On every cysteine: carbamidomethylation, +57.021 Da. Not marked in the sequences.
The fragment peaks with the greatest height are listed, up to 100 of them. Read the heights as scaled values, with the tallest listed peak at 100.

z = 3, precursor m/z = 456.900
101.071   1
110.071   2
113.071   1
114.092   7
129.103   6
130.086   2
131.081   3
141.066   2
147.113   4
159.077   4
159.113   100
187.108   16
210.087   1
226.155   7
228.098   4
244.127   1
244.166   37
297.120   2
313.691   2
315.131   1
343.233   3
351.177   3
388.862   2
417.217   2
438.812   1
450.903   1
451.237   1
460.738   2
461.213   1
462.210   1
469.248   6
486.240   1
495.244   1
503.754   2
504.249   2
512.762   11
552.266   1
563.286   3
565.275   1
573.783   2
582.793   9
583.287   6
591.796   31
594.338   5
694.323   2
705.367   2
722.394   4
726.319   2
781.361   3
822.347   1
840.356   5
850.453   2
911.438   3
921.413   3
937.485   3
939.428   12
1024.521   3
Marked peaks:
m/z 147.113: y(1)
m/z 244.166: y(2)
m/z 343.233: y(3)
m/z 594.338: y(5)
m/z 722.394: y(6)
m/z 850.453: y(7)
m/z 937.485: y(8)
m/z 469.248: y(8)++
m/z 1024.521: y(9)
m/z 512.762: y(9)++
m/z 563.286: y(10)++
m/z 591.796: y(11)++
m/z 187.108: b(2)
m/z 244.127: b(3)
m/z 129.103: y(1)-H2O
m/z 130.086: y(1)-NH3
m/z 226.155: y(2)-H2O
m/z 705.367: y(6)-NH3
m/z 417.217: y(7)-NH3++
m/z 460.738: y(8)-NH3++
m/z 503.754: y(9)-H2O++
m/z 504.249: y(9)-NH3++
m/z 582.793: y(11)-H2O++
m/z 583.287: y(11)-NH3++
m/z 159.113: a(2)
m/z 131.081: int GT-CO
m/z 141.066: int GT-H2O
m/z 159.077: int GT
m/z 351.177: int HNV
m/z 101.071: immonium Q
m/z 110.071: immonium H
Match: SVGTSSQQHNVPK - 99%
Elemental formula: C56H93N19O21
Bonds covered: 10 of 12
Order taken from the database: S1-V2, H9-N10

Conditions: The material is from Toxoplasma gondii RH. Experimental condition: strain: RH Δku80 TATi; material: tachyzoites; treatment: biotin; dose: 150 µM; time: 24 h; medium: ED1 medium in human foreskin fibroblasts; extract: streptavidin pulldown. The protease used was trypsin. The spectra were recorded on Q Exactive.